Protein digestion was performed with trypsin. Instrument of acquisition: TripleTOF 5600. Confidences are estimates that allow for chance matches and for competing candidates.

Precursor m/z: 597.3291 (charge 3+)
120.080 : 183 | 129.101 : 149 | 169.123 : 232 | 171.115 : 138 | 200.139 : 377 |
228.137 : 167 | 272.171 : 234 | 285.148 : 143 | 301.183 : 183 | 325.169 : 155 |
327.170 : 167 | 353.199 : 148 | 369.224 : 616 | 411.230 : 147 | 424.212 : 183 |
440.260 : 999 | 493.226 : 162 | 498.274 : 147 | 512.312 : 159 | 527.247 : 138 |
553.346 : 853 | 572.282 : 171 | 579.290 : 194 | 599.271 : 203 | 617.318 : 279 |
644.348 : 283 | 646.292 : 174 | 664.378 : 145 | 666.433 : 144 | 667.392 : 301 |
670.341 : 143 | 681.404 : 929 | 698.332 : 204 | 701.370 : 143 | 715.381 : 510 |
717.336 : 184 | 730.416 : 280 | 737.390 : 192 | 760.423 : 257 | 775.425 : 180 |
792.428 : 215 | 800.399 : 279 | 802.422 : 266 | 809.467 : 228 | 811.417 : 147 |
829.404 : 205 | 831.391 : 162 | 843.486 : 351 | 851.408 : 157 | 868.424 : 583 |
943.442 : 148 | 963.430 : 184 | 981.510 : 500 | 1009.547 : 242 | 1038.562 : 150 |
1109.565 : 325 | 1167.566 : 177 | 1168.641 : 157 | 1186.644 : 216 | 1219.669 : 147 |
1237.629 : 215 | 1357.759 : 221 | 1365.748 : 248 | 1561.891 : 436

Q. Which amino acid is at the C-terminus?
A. R = arginine.

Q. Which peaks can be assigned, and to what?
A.
ion	m/z
y2 +PR	272.171
y3 +P	369.224
y4 +A	440.260
y5 +I	553.346
y6 +Q	681.404
y7 +Q	809.467
b2 +VA	171.115
b8	868.424
b9 +I	981.510
b10 +Q	1109.565
b11 +Q	1237.629
y6-NH3	664.378
y7-NH3	792.428
b8-NH3	851.408
imm(F)	120.080

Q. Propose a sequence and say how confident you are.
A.
#1 VAVFHQGEIQQIAPPR, 99%